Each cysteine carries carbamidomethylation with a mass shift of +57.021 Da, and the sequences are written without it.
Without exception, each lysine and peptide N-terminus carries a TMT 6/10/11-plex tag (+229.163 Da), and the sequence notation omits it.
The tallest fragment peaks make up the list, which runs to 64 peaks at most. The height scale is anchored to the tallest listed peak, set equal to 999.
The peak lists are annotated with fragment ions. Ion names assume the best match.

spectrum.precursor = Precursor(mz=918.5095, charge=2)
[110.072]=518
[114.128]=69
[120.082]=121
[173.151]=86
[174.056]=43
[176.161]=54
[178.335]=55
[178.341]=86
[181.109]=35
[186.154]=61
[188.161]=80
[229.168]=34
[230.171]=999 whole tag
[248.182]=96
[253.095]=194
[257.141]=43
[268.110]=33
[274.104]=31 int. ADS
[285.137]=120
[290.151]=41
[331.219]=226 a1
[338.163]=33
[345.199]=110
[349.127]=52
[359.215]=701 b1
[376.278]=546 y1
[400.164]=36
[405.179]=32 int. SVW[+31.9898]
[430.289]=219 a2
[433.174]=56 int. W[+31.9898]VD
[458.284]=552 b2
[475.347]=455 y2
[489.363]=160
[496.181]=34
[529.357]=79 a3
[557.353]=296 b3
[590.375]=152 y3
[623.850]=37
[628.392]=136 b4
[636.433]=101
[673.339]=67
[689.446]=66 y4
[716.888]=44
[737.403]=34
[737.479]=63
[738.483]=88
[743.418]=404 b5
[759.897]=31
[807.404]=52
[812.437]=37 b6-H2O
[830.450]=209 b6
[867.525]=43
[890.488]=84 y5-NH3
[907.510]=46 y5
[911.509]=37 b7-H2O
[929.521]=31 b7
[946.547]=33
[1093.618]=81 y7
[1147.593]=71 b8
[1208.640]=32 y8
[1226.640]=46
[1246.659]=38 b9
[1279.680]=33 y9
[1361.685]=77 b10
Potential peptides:
- EVVADSVW[+31.9898]VDVK (prob. 90%)
Formula: C77[13C]8H136N16[15N]2O26 | Order not shown by the fragments: none

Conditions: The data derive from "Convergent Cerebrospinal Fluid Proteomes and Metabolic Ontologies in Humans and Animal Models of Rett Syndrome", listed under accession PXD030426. The study covers Homo sapiens and Rattus norvegicus. Enzyme: trypsin. Fragment spectra were generated by HCD and measured on Orbitrap Fusion Lumos.